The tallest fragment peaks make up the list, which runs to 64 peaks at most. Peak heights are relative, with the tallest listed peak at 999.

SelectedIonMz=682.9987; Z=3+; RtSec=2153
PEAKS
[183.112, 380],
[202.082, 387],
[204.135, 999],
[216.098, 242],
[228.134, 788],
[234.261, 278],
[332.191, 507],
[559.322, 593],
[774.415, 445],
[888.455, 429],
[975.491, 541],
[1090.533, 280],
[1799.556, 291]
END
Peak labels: 202.08 internal-NS | 204.14 y2 | 216.10 internal-NT | 228.13 b2 | 332.19 y3 | 559.32 y5 | 774.42 y7 | 888.46 y8 | 975.49 y9
Possible peptides:
1. LNSNTNSNLNSNSQNIQGK - 90%
PTMs: none; Elemental formula: C80H135N29O34; Error: +0.8 ppm; Intensity explained: 80%; Bonds covered: 7 of 18; From protein: SEA domain-containing protein (RvY_16129-2, A0A1D1VXD7); Neutral mass: 2045.974 Da

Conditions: Species in the dataset: Ramazzottius varieornatus and Hypsibius exemplaris. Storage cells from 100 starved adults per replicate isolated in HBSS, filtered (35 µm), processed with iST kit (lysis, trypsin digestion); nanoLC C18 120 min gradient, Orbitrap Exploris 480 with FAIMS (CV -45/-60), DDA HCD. The sample: material: storage cells; treatment: starved 48 h. The peptides come from proteins digested with trypsin. Instrument and fragmentation method: Orbitrap Exploris 480, HCD.